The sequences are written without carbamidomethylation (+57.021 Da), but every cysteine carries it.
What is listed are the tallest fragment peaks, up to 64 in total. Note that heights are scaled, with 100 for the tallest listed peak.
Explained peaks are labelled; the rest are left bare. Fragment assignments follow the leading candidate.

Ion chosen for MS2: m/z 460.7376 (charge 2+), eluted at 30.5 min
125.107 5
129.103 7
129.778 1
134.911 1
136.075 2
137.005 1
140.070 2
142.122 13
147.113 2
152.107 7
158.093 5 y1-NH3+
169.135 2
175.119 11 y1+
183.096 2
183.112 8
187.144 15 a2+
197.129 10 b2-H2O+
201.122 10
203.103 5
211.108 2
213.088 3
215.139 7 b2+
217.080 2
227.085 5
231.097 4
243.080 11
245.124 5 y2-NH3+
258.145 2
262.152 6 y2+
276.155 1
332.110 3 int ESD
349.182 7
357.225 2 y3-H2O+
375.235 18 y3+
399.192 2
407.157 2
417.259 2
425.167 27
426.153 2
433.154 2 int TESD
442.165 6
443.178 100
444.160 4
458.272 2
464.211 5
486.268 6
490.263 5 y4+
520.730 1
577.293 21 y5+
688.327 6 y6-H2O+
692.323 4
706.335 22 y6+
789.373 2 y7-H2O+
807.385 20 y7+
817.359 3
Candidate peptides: {"LTESDISR": "near certain"}
Molecular formula: C37H65N11O16; Matched intensity: 37%; Cleavages seen: 7 of 7; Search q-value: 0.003; Protein's organism: Aspergillus fumigatus; Neutral mass: 919.461 Da

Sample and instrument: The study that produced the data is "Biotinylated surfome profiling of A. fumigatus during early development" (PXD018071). Species: Aspergillus fumigatus CEA10. Sample conditions: strain: CEA10; extract: SDS buffer extract. Digestion protease: trypsin. Instrument: Q Exactive HF.